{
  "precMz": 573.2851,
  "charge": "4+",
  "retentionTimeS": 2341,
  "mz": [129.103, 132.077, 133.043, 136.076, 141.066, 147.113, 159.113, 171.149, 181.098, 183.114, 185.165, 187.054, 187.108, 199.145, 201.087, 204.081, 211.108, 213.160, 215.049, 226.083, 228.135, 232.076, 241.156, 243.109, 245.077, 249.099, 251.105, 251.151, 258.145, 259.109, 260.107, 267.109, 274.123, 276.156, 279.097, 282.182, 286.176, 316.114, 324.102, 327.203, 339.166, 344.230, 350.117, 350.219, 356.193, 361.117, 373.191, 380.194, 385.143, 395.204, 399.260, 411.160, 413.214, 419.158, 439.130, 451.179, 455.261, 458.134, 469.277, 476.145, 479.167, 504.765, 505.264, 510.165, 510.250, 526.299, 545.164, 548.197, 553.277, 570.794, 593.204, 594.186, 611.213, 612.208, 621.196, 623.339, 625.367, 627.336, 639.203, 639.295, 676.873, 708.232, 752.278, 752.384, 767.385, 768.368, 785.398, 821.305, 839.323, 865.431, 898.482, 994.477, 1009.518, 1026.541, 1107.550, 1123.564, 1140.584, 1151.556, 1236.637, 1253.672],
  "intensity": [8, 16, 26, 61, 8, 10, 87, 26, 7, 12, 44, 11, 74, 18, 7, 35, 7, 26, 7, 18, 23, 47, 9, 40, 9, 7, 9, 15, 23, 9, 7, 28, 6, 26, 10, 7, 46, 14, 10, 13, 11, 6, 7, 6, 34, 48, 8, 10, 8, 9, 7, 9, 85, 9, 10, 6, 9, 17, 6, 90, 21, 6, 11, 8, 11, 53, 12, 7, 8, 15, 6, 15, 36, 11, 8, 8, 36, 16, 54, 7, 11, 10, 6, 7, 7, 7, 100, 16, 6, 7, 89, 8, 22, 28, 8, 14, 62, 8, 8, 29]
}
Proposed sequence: C(+57.02)AEDYLSVVLNQLC(+57.02)VLHEK [99%]
Formula: C99H160N26O32S2 | Mass error: -0.9 ppm | Backbone bonds with an ion: 16 of 18 | Observed mass: 2289.111 Da
Fragment annotation: y6 785.398 | b4 476.145 | y7 898.482 | int SV-CO 159.113 | y3 413.214 | int SV 187.108 | y9 1140.584 | imm(Y) 136.076 | b5 639.203 | y4 526.299 | b3 361.117 | b2 232.076 | int SVV 286.176 | int VL-CO 185.165 | int NQ 243.109 | a5 611.213 | y5 625.367 | a2 204.081 | int LNQ 356.193 | y10 1253.672 | y8 1026.541 | int HE 267.109 | int VV-CO 171.149 | a1 133.043 | y2 276.156 | int VL 213.160 | int LN 228.135 | y2-H2O 258.145 | y8-NH3 1009.518 | int VV 199.145 | b4-H2O 458.134 | y10^2 627.336 | int LH 251.151 | y9^2 570.794 | int AED 316.114 | y9-NH3 1123.564 | int VLN 327.203 | y8-NH3^2 505.264 | y11^2 676.873 | int C(+57.02)VLH 510.250 | y1 147.113 | int LHE 380.194 | int DY 279.097 | y3-H2O 395.204 | int VLNQ 455.261 | int DY-CO 251.105 | int ED 245.077 | b5-H2O 621.196 | y1-H2O 129.103 | int LC(+57.02)V 373.191 | y10-NH3 1236.637 | int HE-H2O 249.099 | y6-NH3 768.368 | int C(+57.02)V 260.107 | y6-H2O 767.385 | int LSVV 399.260 | int AE 201.087 | b7 839.323 | int VLH 350.219 | int LC(+57.02) 274.123 | y8-H2O^2 504.765 | int LNQL 469.277

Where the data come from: Taxon: Homo sapiens. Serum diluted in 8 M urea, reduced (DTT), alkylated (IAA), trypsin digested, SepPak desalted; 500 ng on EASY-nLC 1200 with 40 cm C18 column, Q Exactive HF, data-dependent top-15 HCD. Recorded for this sample: material: serum; clinical group: HLA-conferred type 1 diabetes risk. The protease here was trypsin. Instrument: Q Exactive HF (fragmentation by HCD).